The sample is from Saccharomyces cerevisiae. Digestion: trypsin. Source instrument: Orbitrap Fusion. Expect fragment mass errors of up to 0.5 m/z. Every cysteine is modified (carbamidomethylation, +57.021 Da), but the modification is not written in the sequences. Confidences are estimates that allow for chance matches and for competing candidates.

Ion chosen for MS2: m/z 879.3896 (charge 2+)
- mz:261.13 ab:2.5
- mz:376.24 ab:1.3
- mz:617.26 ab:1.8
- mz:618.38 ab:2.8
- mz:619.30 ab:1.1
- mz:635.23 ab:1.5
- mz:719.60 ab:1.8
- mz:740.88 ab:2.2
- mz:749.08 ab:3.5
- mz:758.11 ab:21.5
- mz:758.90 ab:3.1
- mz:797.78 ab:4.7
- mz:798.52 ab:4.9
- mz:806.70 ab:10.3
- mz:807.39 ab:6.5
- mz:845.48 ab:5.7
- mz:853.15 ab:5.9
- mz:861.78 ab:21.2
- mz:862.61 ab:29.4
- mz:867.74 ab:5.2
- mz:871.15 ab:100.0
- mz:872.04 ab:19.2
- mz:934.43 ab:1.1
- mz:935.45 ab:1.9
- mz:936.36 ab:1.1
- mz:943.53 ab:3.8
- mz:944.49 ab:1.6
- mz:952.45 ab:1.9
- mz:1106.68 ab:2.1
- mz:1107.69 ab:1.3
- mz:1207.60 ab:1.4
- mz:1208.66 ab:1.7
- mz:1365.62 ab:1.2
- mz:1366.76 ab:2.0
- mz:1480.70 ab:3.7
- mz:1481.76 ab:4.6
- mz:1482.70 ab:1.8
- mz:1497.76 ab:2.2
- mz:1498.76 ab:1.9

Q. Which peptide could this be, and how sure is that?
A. QDGSYTYHSTNKDNK 99%

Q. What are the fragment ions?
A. 758.11 [y13^2], 798.52 [b7-NH3], 943.53 [y8], 1480.70 [b13-NH3], 749.08 [y13-H2O^2], 618.38 [y5], 261.13 [y2], 1106.68 [y9], 952.45 [b8], 944.49 [y8 M+1], 1107.69 [y9 M+1], 376.24 [y3], 619.30 [y5 M+1], 934.43 [b8-H2O]